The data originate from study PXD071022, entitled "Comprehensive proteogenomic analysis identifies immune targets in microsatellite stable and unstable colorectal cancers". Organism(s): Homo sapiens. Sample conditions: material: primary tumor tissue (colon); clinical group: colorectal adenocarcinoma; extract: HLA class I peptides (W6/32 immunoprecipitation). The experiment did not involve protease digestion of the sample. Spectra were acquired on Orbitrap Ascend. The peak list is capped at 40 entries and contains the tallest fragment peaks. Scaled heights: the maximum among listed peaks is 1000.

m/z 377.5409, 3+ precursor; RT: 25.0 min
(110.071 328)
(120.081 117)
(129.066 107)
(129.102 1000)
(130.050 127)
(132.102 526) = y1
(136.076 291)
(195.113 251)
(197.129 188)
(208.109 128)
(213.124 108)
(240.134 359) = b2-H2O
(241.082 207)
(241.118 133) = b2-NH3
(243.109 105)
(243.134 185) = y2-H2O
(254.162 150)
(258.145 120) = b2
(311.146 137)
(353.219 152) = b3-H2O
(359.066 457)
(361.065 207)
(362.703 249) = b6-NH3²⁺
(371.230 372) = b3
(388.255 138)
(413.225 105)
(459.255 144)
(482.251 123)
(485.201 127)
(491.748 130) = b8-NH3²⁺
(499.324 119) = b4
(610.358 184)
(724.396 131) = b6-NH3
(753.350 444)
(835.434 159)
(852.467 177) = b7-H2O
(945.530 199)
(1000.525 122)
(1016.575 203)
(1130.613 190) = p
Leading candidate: KELKNQEEL
How sure: 99%
PTMs: none | Formula: C48H83N13O18 | Matched intensity: 33% | Cleavages seen: 4 of 8 | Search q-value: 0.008 | Organism: Homo sapiens | Observed mass: 1129.601 Da